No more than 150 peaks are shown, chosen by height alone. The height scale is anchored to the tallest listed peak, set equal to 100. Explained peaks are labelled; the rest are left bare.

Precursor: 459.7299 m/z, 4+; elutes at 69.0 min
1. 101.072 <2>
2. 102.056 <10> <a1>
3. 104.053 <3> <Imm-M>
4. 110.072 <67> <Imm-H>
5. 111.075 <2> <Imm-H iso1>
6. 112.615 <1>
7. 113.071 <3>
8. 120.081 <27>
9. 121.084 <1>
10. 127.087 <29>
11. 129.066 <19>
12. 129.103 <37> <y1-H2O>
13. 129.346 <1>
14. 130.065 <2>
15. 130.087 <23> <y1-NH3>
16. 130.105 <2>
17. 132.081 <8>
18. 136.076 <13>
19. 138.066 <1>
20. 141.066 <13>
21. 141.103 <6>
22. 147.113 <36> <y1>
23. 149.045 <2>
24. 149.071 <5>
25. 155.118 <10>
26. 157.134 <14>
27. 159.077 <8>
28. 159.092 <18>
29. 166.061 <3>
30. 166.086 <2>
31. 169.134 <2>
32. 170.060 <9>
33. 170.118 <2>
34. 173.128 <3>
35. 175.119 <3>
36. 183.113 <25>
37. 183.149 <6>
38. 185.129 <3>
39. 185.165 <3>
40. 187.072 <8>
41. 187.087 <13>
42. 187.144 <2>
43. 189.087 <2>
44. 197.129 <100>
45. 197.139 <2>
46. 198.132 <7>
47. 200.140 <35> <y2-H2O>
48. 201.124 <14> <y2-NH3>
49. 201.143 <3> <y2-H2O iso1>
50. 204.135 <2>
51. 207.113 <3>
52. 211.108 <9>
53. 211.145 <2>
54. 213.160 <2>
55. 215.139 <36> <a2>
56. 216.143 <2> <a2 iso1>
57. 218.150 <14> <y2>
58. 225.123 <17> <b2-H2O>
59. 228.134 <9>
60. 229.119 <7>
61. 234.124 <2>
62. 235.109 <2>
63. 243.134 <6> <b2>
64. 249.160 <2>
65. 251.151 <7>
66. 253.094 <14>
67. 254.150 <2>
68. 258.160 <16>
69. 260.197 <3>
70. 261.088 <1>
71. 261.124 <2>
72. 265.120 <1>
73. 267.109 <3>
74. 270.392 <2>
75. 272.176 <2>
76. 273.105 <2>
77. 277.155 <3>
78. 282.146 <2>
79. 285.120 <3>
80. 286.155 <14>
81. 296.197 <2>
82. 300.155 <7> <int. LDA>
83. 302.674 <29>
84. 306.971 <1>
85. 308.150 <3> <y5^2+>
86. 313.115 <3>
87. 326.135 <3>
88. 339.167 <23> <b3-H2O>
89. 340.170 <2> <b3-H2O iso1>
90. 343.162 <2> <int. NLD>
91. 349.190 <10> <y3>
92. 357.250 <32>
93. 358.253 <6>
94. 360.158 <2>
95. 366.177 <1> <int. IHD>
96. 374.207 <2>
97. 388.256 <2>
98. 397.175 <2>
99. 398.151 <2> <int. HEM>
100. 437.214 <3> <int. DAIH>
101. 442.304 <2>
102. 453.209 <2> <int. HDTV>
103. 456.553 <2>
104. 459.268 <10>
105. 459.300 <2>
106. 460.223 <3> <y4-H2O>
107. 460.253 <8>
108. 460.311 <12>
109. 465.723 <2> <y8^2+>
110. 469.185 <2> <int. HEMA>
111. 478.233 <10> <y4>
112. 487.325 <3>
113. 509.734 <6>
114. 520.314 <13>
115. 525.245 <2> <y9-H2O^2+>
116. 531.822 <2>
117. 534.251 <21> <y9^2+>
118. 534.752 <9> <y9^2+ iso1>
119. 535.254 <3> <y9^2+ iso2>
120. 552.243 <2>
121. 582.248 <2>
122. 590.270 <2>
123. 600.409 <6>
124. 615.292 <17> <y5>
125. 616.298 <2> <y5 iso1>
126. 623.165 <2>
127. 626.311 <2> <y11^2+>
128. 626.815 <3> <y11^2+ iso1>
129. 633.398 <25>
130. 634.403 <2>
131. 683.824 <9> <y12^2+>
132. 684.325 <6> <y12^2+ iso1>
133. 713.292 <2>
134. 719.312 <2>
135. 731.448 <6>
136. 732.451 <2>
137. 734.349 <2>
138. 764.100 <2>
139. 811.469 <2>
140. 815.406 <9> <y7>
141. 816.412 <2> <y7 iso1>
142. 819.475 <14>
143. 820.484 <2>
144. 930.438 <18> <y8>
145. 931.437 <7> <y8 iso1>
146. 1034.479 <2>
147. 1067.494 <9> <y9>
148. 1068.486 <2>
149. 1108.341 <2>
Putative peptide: ELNLDAIHDTVHEMAK (confidence 0.99)
Molecular formula: C78H126N22O27S
Bond coverage: 11 of 15
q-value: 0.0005
Measured neutral mass: 1834.890 Da
Order taken from the database: E1-L2, N3-L4, A6-I7, T10-V11

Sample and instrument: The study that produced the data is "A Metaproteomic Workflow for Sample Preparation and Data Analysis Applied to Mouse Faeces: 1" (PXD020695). Experimental condition: organism: mouse gut metagenome; material: faeces. Protease used: trypsin. Mass spectrometer Q Exactive HF, fragmentation HCD.